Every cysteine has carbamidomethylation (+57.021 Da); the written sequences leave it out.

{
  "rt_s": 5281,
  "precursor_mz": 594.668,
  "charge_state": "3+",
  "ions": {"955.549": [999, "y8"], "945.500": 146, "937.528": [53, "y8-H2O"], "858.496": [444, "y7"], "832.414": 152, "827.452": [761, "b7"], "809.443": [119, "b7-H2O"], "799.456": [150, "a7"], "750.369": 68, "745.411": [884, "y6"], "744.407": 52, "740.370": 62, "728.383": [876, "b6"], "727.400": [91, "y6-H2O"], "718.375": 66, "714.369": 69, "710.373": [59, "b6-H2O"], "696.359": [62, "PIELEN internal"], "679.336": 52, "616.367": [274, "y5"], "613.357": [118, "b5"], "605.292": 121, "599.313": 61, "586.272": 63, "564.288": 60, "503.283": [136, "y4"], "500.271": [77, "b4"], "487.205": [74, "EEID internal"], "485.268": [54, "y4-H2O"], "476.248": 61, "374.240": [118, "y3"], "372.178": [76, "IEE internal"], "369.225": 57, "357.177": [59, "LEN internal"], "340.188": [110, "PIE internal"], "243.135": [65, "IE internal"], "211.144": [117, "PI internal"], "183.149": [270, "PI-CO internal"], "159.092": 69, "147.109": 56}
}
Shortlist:
* KIEEIDVPIELENLK	99%
Molecular formula: C80H136N18O27
Calculated mass: 1780.9822 Da
Cleavages seen: 9 of 14
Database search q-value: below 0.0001
Protein: NADH dehydrogenase [ubiquinone] iron-sulfur protein 4, mitochondrial (g.10313, A0A1B6GVE2)
Residues: 67-81
Precursor neutral mass: 1780.982 Da

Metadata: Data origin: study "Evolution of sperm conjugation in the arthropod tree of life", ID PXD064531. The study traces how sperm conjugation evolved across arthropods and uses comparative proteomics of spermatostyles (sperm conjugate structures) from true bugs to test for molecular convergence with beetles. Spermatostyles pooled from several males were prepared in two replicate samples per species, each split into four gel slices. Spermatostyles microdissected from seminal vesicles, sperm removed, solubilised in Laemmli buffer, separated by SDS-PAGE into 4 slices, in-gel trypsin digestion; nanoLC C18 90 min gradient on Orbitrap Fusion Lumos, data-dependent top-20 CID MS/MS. Recorded for this sample: organism: Cuerna striata; material: spermatostyles (pooled from several males); extract: SDS-PAGE gel slice, in-gel tryptic digest; fraction: gel slice 4. Cleavage enzyme: trypsin. Instrument of acquisition: Orbitrap Fusion Lumos.